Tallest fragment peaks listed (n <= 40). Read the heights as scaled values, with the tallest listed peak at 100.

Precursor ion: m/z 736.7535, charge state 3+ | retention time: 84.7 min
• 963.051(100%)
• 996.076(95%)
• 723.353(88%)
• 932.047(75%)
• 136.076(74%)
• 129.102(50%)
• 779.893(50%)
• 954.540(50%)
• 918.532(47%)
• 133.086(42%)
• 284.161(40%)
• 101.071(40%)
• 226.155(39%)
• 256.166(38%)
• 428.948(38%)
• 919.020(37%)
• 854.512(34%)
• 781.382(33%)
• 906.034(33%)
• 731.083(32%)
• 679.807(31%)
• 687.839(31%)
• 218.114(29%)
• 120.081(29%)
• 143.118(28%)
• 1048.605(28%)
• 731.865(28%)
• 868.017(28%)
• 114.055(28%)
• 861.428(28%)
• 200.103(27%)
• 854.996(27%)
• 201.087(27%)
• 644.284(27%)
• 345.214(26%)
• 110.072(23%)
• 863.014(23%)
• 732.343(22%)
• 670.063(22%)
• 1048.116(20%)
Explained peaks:
- y2 +QA, 218.114
- y16^2+, 906.034
- y17^2+ +N, 963.051
- b1 +[+42.0106]-A, 114.055
- b3 +GL, 284.161
- b16^2+, 868.017
- b17^2+ +Q, 932.047
- b18^2+ +Q, 996.076
- y2-H2O, 200.103
- y2-NH3, 201.087
- y17-NH3^2+, 954.540
- b8-NH3, 781.382
- a3, 256.166
- precursor-NH3^3+, 731.083
- immonium Q, 101.071
Hits:
- [+42.0106]-AGLNSLEAVKRKIQALQQQA	strong
Formula: C95H166N30O30
Calculated monoisotopic mass: 2207.2386 Da
Share of listed intensity explained: 43%
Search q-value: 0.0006
Species: Homo sapiens
Measured neutral mass: 2207.239 Da
Stretches of unproven order: G2-L3, S5-L16, Q19-A20

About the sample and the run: Organism of origin: Homo sapiens. Experimental condition: genotype: CPE knockout. Digestion protocol: none (no protease). Instrument of acquisition: Orbitrap Exploris 480.